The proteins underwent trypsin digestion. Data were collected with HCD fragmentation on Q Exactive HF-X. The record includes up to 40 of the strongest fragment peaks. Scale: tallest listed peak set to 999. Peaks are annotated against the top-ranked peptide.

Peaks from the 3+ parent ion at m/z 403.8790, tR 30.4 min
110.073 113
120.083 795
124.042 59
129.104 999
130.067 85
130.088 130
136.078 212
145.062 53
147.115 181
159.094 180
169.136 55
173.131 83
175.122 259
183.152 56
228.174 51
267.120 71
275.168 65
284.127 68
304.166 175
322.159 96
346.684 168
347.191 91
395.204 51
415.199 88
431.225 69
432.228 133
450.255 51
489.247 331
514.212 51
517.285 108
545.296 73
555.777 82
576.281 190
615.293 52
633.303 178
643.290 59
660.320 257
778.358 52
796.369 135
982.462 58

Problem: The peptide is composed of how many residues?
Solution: It contains 10 residues.

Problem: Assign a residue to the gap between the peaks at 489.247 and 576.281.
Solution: The interval measures 87.034 and matches serine (S), residue mass 87.032.

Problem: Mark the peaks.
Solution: 175.122 y1, 304.166 y2, 432.228 y3, 489.247 y4, 576.281 y5, 633.303 y6, 796.369 y7, 555.777 y9++, 228.174 b2, 415.199 y3-NH3, 615.293 y6-H2O, 778.358 y7-H2O, 136.078 immonium Y, 159.094 immonium W

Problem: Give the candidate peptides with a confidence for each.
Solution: VKWYGSGQER
Match confidence: 99%